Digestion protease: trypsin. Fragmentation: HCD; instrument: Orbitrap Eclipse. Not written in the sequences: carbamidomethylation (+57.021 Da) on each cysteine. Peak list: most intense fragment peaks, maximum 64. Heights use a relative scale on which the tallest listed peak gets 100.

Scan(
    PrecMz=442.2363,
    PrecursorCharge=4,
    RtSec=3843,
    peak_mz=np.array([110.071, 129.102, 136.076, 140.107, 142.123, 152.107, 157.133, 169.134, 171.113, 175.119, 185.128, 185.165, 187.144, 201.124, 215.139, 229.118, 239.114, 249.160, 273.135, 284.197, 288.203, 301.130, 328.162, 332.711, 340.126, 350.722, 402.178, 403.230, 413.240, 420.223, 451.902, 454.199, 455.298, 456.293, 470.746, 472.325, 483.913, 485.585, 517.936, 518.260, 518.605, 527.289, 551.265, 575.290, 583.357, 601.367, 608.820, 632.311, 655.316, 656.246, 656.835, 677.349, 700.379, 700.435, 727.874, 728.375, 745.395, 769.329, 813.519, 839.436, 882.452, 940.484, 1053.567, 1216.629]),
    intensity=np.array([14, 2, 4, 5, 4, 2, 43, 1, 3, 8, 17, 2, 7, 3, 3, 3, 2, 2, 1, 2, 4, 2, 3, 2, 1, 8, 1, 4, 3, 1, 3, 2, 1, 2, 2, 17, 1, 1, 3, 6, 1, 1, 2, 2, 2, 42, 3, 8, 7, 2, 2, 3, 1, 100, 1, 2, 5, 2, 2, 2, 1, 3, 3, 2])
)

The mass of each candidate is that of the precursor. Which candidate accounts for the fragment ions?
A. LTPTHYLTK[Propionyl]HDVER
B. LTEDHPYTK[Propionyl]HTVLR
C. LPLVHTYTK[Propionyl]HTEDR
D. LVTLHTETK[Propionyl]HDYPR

A, which is LTPTHYLTK[Propionyl]HDVER.

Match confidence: 90%
Annotated peaks: 175.119 [y1], 403.230 [y3], 518.260 [y4], 655.316 [y5], 328.162 [y5++], 839.436 [y6], 420.223 [y6++], 940.484 [y7], 470.746 [y7++], 1053.567 [y8], 527.289 [y8++], 1216.629 [y9], 608.820 [y9++], 677.349 [y10++], 451.902 [y10+++], 727.874 [y11++], 485.585 [y11+++], 517.936 [y12+++], 215.139 [b2], 413.240 [b4], 187.144 [a2], 284.197 [a3], 402.178 [int THY], 110.071 [imm(H)], 136.076 [imm(Y)], 728.375 [y11++ iso1]